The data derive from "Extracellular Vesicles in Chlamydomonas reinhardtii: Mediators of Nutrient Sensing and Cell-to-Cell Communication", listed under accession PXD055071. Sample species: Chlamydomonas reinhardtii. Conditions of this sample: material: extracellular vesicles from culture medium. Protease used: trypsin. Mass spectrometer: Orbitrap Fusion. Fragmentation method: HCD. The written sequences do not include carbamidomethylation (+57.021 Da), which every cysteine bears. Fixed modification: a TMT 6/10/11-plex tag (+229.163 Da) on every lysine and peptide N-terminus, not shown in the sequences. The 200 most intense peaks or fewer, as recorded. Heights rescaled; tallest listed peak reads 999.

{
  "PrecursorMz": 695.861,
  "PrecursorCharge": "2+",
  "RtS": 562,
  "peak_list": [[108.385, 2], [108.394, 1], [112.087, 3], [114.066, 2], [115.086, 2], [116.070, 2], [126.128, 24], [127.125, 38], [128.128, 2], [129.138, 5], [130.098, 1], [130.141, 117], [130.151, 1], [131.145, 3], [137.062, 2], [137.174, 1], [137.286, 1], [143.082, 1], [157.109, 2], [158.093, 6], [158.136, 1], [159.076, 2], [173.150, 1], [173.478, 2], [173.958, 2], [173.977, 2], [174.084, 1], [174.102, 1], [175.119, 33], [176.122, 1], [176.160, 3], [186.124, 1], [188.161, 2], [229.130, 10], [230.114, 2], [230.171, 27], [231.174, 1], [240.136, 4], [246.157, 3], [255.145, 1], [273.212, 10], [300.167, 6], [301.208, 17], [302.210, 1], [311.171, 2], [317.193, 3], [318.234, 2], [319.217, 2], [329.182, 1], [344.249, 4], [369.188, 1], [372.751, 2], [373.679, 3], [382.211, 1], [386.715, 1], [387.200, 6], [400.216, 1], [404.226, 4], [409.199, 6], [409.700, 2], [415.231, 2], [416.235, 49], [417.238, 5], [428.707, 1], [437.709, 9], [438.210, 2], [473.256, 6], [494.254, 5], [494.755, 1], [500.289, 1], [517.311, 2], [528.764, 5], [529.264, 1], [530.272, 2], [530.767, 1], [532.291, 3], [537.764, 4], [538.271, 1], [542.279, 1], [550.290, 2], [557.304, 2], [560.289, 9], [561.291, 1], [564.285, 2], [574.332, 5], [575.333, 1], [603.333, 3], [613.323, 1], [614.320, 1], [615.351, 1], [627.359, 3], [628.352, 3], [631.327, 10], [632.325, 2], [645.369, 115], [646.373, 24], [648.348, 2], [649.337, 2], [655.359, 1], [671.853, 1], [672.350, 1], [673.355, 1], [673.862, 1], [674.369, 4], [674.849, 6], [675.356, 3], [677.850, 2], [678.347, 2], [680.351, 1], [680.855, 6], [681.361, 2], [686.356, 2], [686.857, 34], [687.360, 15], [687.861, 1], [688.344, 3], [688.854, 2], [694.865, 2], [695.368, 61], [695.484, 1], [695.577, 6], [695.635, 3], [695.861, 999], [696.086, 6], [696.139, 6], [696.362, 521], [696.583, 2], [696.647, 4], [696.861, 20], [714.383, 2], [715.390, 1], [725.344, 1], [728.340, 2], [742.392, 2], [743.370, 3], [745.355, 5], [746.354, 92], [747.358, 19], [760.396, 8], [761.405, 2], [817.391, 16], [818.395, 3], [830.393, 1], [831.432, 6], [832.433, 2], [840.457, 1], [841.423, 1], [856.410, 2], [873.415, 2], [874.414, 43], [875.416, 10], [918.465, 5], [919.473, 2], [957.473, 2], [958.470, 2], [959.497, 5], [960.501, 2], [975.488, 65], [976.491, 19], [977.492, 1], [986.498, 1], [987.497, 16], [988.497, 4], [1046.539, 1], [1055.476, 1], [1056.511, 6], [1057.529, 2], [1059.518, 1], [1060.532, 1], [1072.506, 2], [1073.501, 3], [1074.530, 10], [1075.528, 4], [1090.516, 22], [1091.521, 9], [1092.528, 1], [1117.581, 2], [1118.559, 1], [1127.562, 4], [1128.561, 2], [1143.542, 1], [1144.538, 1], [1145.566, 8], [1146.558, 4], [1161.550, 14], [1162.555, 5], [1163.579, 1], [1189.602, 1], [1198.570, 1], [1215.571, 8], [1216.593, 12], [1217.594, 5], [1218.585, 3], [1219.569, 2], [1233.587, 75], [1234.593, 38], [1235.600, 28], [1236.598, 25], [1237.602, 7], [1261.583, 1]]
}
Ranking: {"ADGSADAGLSAAR": "99%"}
Formula: C53[13C]4H96N17[15N]O22
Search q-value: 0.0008
Protein match: Hydroxyproline-rich cell wall protein (CHLRE_17g714800v5, A0A2K3CPW4)
Location: 203-215
Species: Chlamydomonas reinhardtii
Observed mass: 1389.707 Da
Order not fixed by the main ion series: none
Peak identities:
p++: 695.861
p++ isotope: 696.362
tag reporter: 130.141
y7: 645.369
b6: 746.354
y11: 975.488
b2: 416.235
b8: 874.414
tag reporter: 127.125
p-H2O++: 686.857
y1: 175.119
whole tag: 230.171
tag reporter: 126.128
y7 isotope: 646.373
y12: 1090.516
p++ 2nd isotope: 696.861
b6 isotope: 747.358
y11 isotope: 976.491
b1: 301.208
b9: 987.497
b7: 817.391
p-H2O++ isotope: 687.360
b12: 1216.593
b10: 1074.530
y2-NH3: 229.130
a1: 273.212
b5: 631.327
b8 isotope: 875.416
y12 isotope: 1091.521
b4: 560.289
b11: 1145.566
y8: 760.396
y9: 831.432
y3-NH3: 300.167
y1-NH3: 158.093
b10-H2O: 1056.511
b3: 473.256
y4-NH3: 387.200
b12 isotope: 1217.594
y10: 918.465
tag reporter: 129.138
y6: 574.332
a9: 959.497
b2 isotope: 417.238
y4: 404.226
b9 isotope: 988.497
b11-H2O: 1127.562
b10 isotope: 1075.528
y3: 317.193
b7 isotope: 818.395
a5: 603.333
y7-H2O: 627.359
tag reporter: 131.145
y12-H2O isotope: 1073.501
a4: 532.291
y2: 246.157
y8-NH3: 743.370
immonium R-NH3: 112.087
y5: 517.311
y12-H2O: 1072.506
y11-H2O: 957.473
b6-H2O: 728.340
tag reporter: 128.128
int(SAA): 230.114
y8 isotope: 761.405
int(AA-CO): 115.086
int(SA): 159.076
y6-NH3: 557.304
y10 isotope: 919.473
a9 isotope: 960.501
b5 isotope: 632.325
y8-H2O: 742.392
b11-H2O isotope: 1128.561
y9 isotope: 832.433
y11-H2O isotope: 958.470
y1-H2O: 157.109
whole tag isotope: 231.174
y1 isotope: 176.122
int(AGLS): 329.182
b4-H2O: 542.279
b1 isotope: 302.210
y5-NH3: 500.289
y12 2nd isotope: 1092.528
y6 isotope: 575.333
b4 isotope: 561.291
p-H2O++ 2nd isotope: 687.861
a10: 1046.539
y11 2nd isotope: 977.492
int(AA): 143.082